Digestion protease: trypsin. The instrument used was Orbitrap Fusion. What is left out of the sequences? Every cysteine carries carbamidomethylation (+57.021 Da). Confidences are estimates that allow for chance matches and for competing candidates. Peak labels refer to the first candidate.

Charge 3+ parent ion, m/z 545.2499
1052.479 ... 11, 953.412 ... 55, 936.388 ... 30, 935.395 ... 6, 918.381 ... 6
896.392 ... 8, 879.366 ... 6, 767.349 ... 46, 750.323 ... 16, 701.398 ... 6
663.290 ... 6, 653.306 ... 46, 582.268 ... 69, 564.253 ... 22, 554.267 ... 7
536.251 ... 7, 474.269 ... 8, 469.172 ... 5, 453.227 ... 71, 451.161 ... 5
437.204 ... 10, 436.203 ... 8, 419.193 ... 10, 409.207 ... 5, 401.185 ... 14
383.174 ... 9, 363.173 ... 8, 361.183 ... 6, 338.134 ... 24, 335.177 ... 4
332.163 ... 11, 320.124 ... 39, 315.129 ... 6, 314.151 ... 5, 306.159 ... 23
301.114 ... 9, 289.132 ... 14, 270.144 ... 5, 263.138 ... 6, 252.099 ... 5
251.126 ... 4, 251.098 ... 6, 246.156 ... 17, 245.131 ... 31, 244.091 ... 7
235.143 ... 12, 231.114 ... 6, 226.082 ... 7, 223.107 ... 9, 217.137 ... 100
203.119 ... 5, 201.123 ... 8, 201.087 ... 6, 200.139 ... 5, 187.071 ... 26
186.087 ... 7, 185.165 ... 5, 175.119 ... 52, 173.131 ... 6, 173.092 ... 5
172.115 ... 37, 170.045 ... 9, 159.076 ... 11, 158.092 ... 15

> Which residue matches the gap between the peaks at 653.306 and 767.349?
The gap amounts to 114.043; the matching residue is asparagine (N) at residue mass 114.043.

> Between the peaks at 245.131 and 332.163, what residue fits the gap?
Gap 87.032: serine (S), residue mass 87.032.

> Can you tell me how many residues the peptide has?
14 residues.

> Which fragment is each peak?
y1 +R (175.119), y2 +M (306.159), y3 +F (453.227), y5 +AE (653.306), y6 +N (767.349), y7 +E (896.392), y8 +G (953.412), b2 +MI (245.131), b3 +S (332.163), b4 +S (419.193), b10 (1052.479), y1-NH3 (158.092), y2-NH3 (289.132), y3-NH3 (436.203), y6-NH3 (750.323), y7-NH3 (879.366), y8-H2O (935.395), y8-NH3 (936.388), b3-H2O (314.151), b4-H2O (401.185), b5-H2O (564.253), a2 (217.137), int. GE-CO (159.076), int. AE-CO (173.092), int. NA (186.087), int. GE (187.071), int. AE (201.087), int. IS (201.123), int. EN-H2O (226.082), int. YV-CO (235.143), int. EN (244.091), int. YV (263.138), int. GEN (301.114), int. ENA (315.129), int. SSY-H2O (320.124), int. SSY (338.134), int. SSYV (437.204)

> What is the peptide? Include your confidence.
MISSYVGENAEFMR, 99%

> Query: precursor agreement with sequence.
A theoretical m/z of 545.2498 puts the error at +0.2 ppm.

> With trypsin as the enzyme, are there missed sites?
No site was missed.

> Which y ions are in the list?
y1, y2, y3, y5, y6, y7 and y8.